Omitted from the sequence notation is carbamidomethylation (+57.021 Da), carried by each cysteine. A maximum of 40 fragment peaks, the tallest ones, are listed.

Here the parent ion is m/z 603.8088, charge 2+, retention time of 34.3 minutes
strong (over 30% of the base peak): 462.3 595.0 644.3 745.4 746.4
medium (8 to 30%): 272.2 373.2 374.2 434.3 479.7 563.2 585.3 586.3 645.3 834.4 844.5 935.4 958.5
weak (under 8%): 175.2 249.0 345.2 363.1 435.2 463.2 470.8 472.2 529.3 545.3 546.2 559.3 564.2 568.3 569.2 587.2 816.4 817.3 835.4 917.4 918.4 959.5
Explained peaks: [(175.2, "y1 +R"), (272.2, "y2 +P"), (373.2, "y3 +T"), (472.2, "y4 +V"), (529.3, "y5 +G"), (644.3, "y6 +N[+0.9840]"), (745.4, "y7 +T"), (844.5, "y8 +V"), (958.5, "y9 +N"), (479.7, "y9++"), (249.0, "b2 +FT"), (363.1, "b3 +N"), (462.3, "b4 +V"), (563.2, "b5 +T"), (834.4, "b8 +N[+0.9840]GV"), (935.4, "b9 +T"), (470.8, "y9-H2O++"), (345.2, "b3-H2O"), (545.3, "b5-H2O"), (816.4, "b8-H2O"), (817.3, "b8-NH3"), (917.4, "b9-H2O"), (434.3, "a4"), (595.0, "p-H2O++"), (463.2, "b4 isotope"), (564.2, "b5 isotope"), (645.3, "y6 isotope"), (746.4, "y7 isotope"), (835.4, "b8 isotope"), (959.5, "y9 isotope")]
Putative IDs:
  FTNVTN[+0.9840]GVTPR, confident, 99%
Formula: C52H83N15O18 | Theoretical neutral mass: 1205.6041 Da | Error: -0.8 ppm | Explained intensity: 85% | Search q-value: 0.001 | Observed mass: 1205.603 Da

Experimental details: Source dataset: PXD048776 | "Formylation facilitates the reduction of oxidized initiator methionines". Species of origin: Escherichia coli. Sample conditions: method: C18 nanoLC, Orbitrap Fusion Lumos, positive mode, DDA CID. The digestion used trypsin. How were the ions fragmented? By CID. Fragment masses are of low resolution, good to about 0.5 m/z.